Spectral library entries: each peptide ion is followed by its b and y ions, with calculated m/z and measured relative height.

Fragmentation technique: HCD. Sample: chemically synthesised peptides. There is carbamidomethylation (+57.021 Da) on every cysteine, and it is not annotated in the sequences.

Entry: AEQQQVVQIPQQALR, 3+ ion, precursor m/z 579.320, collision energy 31
175.119;21% y1
201.087;7% b2
288.203;6% y2
329.146;8% b3
356.709;37% y6^2+
359.240;4% y3
413.251;1% y7^2+
457.204;7% b4
477.280;1% y8^2+
487.299;11% y4
526.814;1% y9^2+
585.263;13% b5
615.357;7% y5
684.331;25% b6
704.407;3% y12^2+
712.410;100% y6
768.436;1% y13^2+
783.400;12% b7
825.494;12% y7
911.458;6% b8
953.553;7% y8
1024.542;2% b9
1052.621;3% y9
1151.690;1% y10

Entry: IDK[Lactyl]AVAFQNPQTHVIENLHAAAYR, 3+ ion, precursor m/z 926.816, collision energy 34
175.119;34% y1
229.118;12% b2
338.182;17% y2
409.219;7% y3
409.226;7% b7^2+
429.234;100% b3
480.257;20% y4
500.271;45% b4
551.294;18% y5
599.340;16% b5
670.377;6% b6
688.353;31% y6
697.370;10% y12^2+
747.894;8% y13^2+
801.437;8% y7
860.450;86% y15^2+
915.480;29% y8
917.471;29% y16^2+
981.501;9% y17^2+
1044.522;44% y9
1055.035;44% y18^2+
1090.553;61% y19^2+
1140.088;25% y20^2+
1157.606;79% y10
1175.606;25% y21^2+
1256.675;51% y11
1333.178;5% y23^2+
1393.734;35% y12
1494.781;28% y13
1719.893;27% y15
1833.935;8% y16

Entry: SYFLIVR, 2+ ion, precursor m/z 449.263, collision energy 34
175.119;27% y1
251.103;19% b2
274.187;9% y2
387.271;29% y3
398.171;2% b3
500.355;44% y4
647.424;100% y5
810.487;3% y6

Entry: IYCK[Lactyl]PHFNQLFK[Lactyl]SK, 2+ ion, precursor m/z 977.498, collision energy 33
147.113;26% y1
234.145;47% y2
277.155;35% b2
434.261;53% y3
610.825;22% y9^2+
659.351;17% y10^2+
1083.583;33% y8
1220.642;18% y9
1317.695;100% y10